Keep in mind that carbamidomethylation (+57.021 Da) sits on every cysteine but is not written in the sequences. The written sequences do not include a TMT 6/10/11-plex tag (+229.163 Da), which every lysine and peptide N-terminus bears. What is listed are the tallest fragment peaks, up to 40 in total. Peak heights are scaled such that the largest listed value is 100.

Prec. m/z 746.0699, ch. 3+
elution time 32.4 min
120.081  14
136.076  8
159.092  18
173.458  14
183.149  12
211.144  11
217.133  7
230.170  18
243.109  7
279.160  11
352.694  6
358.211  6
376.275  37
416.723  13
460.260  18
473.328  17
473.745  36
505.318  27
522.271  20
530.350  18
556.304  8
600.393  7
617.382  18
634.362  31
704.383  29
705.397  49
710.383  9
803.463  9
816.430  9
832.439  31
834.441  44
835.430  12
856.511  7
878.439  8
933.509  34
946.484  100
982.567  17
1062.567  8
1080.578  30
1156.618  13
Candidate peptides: {"ETPFQNPLFVEAEEK": "very strong"}
PTMs: only the fixed ones
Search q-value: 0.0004
Protein match: Arrestin domain-containing protein 5 (ARRDC5, A6NEK1)
Residues: 163-177
Taxon: Homo sapiens
Annotation: {"946.484": "b6", "705.397": "y4", "834.441": "y5", "376.275": "y1", "933.509": "y6", "832.439": "b5", "634.362": "y3", "1080.578": "y7", "704.383": "b4", "505.318": "y2", "230.170": "intact tag", "460.260": "b2", "120.081": "imm(F)", "1156.618": "b8", "183.149": "int PL-CO", "211.144": "int PL", "816.430": "y5-H2O", "1062.567": "y7-H2O", "243.109": "int QN", "358.211": "int PLF"}

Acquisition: Organism of origin: Homo sapiens. Sample conditions: material: sperm from semen; clinical group: normal. enzyme=trypsin. Spectra were recorded on Orbitrap Fusion using HCD fragmentation.